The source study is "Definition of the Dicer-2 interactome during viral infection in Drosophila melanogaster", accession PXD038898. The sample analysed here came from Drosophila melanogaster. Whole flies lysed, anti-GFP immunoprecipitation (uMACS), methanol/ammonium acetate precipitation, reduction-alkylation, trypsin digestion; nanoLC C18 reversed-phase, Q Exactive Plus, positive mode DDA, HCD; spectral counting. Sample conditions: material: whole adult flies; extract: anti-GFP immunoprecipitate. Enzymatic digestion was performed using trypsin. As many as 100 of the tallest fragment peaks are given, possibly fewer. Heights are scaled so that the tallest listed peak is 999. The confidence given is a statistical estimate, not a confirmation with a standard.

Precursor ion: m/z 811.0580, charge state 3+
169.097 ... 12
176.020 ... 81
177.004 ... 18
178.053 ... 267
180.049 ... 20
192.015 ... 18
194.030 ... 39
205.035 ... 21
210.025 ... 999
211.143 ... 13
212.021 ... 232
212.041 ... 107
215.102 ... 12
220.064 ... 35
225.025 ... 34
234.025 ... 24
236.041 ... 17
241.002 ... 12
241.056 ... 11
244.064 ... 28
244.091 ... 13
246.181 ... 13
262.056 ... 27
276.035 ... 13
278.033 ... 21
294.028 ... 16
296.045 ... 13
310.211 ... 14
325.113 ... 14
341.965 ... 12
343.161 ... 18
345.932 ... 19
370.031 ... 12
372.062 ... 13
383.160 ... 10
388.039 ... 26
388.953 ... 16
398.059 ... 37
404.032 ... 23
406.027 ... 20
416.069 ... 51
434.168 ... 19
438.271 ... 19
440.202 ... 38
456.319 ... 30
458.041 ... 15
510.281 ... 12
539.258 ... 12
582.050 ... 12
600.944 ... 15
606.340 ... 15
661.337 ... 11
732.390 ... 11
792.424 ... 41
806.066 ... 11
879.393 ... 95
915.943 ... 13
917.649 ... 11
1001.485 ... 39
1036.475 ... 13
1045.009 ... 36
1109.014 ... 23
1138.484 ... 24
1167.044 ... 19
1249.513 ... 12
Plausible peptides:
  VDQSGNVRPLVQSGDPNESYGGR, 90%
Chemical formula: C100H159N33O38
Precursor error: -0.1 ppm
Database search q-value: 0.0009
From protein: CWF19-like protein 2 homolog (CG9213, Q9VXT5)
Organism: Drosophila melanogaster
Explained peaks: y8 (879.39); y19++ (1001.49); y8++ (440.20); y20++ (1045.01); y11 (1138.48); y21++ (1109.01); b3 (343.16); y20-NH3++ (1036.48); y17++ (915.94); y5 (539.26); y12-NH3 (1249.51); b2 (215.10); y7-NH3++ (383.16)